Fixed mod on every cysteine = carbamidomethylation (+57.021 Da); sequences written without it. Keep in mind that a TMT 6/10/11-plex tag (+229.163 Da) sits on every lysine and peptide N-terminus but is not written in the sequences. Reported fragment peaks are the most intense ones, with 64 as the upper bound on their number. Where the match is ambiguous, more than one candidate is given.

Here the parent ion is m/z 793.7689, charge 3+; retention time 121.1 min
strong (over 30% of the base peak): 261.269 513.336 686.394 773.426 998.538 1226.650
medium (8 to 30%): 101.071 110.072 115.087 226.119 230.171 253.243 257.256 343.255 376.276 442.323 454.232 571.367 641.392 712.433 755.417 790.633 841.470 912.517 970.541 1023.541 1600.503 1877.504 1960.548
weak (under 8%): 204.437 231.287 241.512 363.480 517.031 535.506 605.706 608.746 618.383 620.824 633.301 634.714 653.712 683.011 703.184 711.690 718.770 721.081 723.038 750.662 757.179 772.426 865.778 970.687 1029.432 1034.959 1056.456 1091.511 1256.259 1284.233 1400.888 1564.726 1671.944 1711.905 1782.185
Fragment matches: y1 +K 376.276, y2 +H 513.336, y3 +Q 641.392, y4 +A 712.433, y5 +E 841.470, y6 +A 912.517, y11++ 755.417, b1 +I 343.255, b2 +V 442.323, b3 +E 571.367, b4 +D 686.394, b5 +S 773.426, b7 +PQ 998.538, b9 +ID 1226.650, y7-NH3 1023.541, a7 970.541, internal-PQ 226.119, internal-PQID 454.232, imm. Q 101.071, imm. H 110.072, whole tag 230.171
Proposed peptides: {"IVEDSPQIDLQAEAQHK": "99%"}
Monoisotopic mass: 2378.2847 Da
Precursor mass error: +0.1 ppm
Bond coverage: 14 of 16
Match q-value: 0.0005
Measured neutral mass: 2378.285 Da
Stretches of unproven order: I8-D9, L10-Q11

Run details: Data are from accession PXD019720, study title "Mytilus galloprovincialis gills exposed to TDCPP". Sample origin: Mytilus galloprovincialis. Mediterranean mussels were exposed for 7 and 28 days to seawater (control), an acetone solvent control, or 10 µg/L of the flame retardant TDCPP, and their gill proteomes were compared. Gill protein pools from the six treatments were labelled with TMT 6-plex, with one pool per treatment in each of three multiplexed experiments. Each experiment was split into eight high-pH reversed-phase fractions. Conditions of this sample: run type: fraction series; material: gills; mixed conditions: control, solvent control (acetone) and TDCPP 10 µg/L at 7 and 28 days; extract: high pH reversed-phase peptide fraction; fraction: fraction 3. The proteins were cleaved with trypsin. Source instrument: LTQ Orbitrap Elite.